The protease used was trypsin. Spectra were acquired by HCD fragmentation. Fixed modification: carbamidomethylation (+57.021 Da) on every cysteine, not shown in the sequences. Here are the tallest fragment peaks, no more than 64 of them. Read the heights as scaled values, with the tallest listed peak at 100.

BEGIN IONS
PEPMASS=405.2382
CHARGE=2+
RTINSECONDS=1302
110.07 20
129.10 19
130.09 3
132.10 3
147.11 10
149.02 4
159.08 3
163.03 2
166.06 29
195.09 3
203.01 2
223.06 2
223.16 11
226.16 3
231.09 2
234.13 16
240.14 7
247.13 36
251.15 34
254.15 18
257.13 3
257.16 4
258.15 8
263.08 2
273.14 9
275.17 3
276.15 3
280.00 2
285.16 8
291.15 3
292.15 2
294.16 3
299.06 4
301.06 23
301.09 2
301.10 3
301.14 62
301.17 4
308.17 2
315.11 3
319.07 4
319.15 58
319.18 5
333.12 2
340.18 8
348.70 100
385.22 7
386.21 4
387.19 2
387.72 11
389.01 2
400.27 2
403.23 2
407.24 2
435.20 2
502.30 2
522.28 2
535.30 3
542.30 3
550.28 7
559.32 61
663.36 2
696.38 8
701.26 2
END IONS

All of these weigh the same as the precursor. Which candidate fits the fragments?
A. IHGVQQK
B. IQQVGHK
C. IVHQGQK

IHGVQQK, candidate A.

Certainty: 99%
Assignments: 110.07 [H immonium], 129.10 [y1-18], 130.09 [y1-17], 147.11 [y1], 195.09 [internal HG], 223.16 [a2], 251.15 [b2], 257.13 [internal QQ], 257.16 [y2-18], 258.15 [y2-17], 275.17 [y2], 285.16 [internal GVQ], 294.16 [internal HGV], 308.17 [b3], 340.18 [y6-17(2+)], 348.70 [y6(2+)], 385.22 [y3-18], 386.21 [y3-17], 403.23 [y3], 407.24 [b4], 502.30 [y4], 535.30 [b5], 542.30 [y5-17], 559.32 [y5], 663.36 [b6], 696.38 [y6]